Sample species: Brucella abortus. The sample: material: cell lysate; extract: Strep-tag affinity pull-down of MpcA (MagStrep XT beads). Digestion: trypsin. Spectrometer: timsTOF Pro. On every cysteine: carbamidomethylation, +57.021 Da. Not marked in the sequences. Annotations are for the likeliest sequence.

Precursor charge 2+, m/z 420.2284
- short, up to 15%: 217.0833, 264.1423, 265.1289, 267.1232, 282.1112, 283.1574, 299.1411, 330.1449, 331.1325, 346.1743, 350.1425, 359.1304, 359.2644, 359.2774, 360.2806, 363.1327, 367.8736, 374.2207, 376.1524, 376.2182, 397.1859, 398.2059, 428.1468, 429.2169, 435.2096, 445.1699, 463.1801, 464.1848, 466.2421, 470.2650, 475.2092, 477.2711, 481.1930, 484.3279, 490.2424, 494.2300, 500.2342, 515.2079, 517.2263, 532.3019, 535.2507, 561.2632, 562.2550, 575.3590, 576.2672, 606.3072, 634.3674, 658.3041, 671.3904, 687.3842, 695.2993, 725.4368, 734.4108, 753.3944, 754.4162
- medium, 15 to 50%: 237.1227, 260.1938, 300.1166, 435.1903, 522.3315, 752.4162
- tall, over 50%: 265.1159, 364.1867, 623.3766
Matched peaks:
260.1938	y2
359.2644	y3
522.3315	y4
623.3766	y5
752.4162	y6
217.0833	b2
481.1930	b4
734.4108	y6-H2O
300.1166	b3-H2O
463.1801	b4-H2O
562.2550	b5-H2O
346.1743	internal TYV-H2O
364.1867	internal TYV
477.2711	internal TYVL
Call: SETYVLK - 99%
Modifications: none; Molecular formula: C38H62N8O13; Calculated monoisotopic mass: 838.4436 Da; Precursor mass error: -1.7 ppm; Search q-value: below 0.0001; Protein's organism: Brucella abortus; Measured neutral mass: 838.442 Da; Residues whose order the peaks leave open: L6-K7